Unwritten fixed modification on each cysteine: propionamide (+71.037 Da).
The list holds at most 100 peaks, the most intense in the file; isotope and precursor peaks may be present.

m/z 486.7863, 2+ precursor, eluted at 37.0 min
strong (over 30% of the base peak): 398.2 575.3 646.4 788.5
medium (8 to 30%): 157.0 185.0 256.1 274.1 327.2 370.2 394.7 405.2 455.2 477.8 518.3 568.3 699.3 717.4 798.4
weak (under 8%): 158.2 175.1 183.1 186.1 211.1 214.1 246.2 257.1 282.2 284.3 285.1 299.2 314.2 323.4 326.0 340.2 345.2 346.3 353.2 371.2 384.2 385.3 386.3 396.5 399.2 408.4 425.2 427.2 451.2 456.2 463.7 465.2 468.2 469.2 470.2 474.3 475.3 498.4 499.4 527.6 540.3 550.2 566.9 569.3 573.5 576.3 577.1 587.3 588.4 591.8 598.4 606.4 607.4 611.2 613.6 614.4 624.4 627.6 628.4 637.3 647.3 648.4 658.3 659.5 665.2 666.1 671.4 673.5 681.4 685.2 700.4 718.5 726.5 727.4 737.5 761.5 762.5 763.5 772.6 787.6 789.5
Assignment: AIAAAGLMVR (0.99)
Formula: C42H77N13O11S; Matched intensity: 83%; Bonds covered: 9 of 9
Fragment ions:
m/z 157.0: y1-H2O or a2
m/z 175.1: y1
m/z 185.0: b2
m/z 256.1: b3
m/z 274.1: y2
m/z 299.2: a4
m/z 327.2: b4
m/z 370.2: a5
m/z 394.7: y8²⁺
m/z 398.2: b5
m/z 399.2: b5+i
m/z 405.2: y3
m/z 451.2: y9²⁺
m/z 455.2: b6
m/z 456.2: b6+i
m/z 477.8: p-H2O²⁺
m/z 518.3: y4
m/z 568.3: b7
m/z 569.3: b7+i
m/z 575.3: y5
m/z 576.3: y5+i
m/z 646.4: y6
m/z 647.3: y6+i
m/z 699.3: b8
m/z 700.4: b8+i
m/z 717.4: y7
m/z 718.5: y7+i
m/z 788.5: y8
m/z 789.5: y8+i
m/z 798.4: b9

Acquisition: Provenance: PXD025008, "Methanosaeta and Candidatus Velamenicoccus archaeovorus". The proteins were cleaved with trypsin. Instrument: LTQ Orbitrap Velos (fragmentation by CID). Fragment tolerance: 0.5 m/z.